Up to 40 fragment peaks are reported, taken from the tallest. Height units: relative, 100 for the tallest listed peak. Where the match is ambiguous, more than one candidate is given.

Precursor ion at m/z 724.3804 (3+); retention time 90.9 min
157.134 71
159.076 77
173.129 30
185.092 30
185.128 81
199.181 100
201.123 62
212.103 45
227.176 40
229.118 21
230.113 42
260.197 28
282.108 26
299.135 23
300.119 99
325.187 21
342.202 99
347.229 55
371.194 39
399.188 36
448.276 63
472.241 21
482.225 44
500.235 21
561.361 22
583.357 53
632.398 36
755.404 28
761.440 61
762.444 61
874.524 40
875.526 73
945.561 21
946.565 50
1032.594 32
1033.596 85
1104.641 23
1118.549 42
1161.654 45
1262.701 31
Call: IIDIPSDVTVTFDGN(deam)HVTVK
ID confidence: 90%
Next best: none
Formula: C97H155N23O33; Monoisotopic mass: 2170.1158 Da; Matched intensity: 32%; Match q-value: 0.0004; Protein: Large ribosomal subunit protein uL6 (rplF, Q99S36); Position in protein: 8-27; Order not fixed by the main ion series: I4-V10, T11-D13, G14-N15, H16-V17, T18-K20
Peak labels:
157.134 71 ?
159.076 77 ?
173.129 30 ?
185.092 30 ?
185.128 81 ?
199.181 100 a2
201.123 62 ?
212.103 45 ?
227.176 40 b2
229.118 21 ?
230.113 42 ?
260.197 28 ?
282.108 26 internal PSD-H2O
299.135 23 ?
300.119 99 internal PSD
325.187 21 ?
342.202 99 b3
347.229 55 y3
371.194 39 ?
399.188 36 internal PSDV
448.276 63 ?
472.241 21 ?
482.225 44 ?
500.235 21 internal PSDVT
561.361 22 ?
583.357 53 y5
632.398 36 ?
755.404 28 y7
761.440 61 ?
762.444 61 ?
874.524 40 ?
875.526 73 ?
945.561 21 ?
946.565 50 ?
1032.594 32 ?
1033.596 85 ?
1104.641 23 ?
1118.549 42 y10
1161.654 45 ?
1262.701 31 ?

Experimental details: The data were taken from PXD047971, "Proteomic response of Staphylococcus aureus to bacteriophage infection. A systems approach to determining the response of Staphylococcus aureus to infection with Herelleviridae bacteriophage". This sample is of Staphylococcus aureus origin. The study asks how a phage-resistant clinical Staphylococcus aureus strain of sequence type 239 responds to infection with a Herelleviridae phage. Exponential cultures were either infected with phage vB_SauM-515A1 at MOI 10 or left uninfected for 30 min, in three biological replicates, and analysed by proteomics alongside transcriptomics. Cells were lysed with lysostaphin and deoxycholate, reduced with TCEP, alkylated with chloroacetamide, precipitated with chloroform-methanol, digested with trypsin and desalted on C18. Analysis was by nanoLC reversed-phase C18 on a Q Exactive HF-X with nano-ESI. Sample conditions: strain: SA191REV (sequence type 239); material: cells; medium: LB. Proteolysis: trypsin.